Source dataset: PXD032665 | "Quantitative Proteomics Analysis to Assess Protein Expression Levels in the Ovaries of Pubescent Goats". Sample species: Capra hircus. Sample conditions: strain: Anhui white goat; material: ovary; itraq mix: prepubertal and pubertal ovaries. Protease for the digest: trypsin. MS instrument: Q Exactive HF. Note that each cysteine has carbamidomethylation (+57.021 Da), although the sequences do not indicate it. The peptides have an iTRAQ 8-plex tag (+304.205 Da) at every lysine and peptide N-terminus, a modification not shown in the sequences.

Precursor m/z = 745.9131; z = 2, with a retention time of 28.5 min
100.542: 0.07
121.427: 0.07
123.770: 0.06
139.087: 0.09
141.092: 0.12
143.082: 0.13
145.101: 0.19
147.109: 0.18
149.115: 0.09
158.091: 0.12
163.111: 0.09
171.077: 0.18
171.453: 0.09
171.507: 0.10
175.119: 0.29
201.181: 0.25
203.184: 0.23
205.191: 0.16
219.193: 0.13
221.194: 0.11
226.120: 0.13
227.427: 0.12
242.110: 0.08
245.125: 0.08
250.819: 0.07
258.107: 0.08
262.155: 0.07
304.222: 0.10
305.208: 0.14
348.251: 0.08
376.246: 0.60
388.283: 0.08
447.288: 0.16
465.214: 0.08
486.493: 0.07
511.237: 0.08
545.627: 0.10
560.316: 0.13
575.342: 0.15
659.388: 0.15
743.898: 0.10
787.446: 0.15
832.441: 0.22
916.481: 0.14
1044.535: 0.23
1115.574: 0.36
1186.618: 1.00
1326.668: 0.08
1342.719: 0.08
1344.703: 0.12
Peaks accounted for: y1 175.119, y2 262.155, y5 560.316, y6 659.388, y7 787.446, y8 916.481, y9 1044.535, y10 1115.574, b1 376.246, b2 447.288, b3 575.342, b5 832.441, y1-NH3 158.091, y2-NH3 245.125, a1 348.251
Candidate sequences:
#1 AAQEQVLNASR: confident
Modifications: only the fixed ones
Calculated monoisotopic mass: 1489.8156 Da
Matched intensity: 38%
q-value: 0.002
Taxon: Capra hircus
Order not shown by the fragments: L7-A9